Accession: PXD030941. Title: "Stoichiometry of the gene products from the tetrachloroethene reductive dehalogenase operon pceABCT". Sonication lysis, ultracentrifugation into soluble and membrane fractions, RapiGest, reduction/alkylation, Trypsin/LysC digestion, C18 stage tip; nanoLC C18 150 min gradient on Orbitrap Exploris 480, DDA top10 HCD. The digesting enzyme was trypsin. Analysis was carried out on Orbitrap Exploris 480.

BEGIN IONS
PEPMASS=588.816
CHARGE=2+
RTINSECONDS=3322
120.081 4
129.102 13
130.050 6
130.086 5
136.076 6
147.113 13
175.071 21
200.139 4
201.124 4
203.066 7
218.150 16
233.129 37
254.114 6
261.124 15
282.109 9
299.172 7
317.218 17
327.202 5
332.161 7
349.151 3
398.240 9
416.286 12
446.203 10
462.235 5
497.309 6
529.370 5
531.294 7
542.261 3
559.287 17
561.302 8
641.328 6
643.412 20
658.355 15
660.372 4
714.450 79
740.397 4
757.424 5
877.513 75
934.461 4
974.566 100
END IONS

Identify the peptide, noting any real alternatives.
{"DSPYANIVVAK": "99%"}

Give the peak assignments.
[(129.10, "y1-H2O"), (130.09, "y1-NH3"), (136.08, "imm Y"), (147.11, "y1"), (175.07, "a2"), (200.14, "y2-H2O"), (201.12, "y2-NH3"), (203.07, "b2"), (218.15, "y2"), (233.13, "int. PY-CO"), (261.12, "int. PY"), (282.11, "b3-H2O"), (299.17, "int. ANI"), (317.22, "y3"), (327.20, "int. NIV"), (332.16, "int. PYA"), (349.15, "int. YAN"), (398.24, "int. ANIV"), (416.29, "y4"), (446.20, "int. PYAN"), (462.24, "int. YANI"), (529.37, "y5"), (559.29, "int. PYANI"), (643.41, "y6"), (658.36, "int. PYANIV"), (714.45, "y7"), (877.51, "y8"), (974.57, "y9")]

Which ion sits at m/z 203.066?
The peak at m/z 203.066 belongs to b2, i.e. the first 2 residues (DS), charge 1+.

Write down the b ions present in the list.
b2.

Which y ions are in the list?
y1, y2, y3, y4, y5, y6, y7, y8 and y9.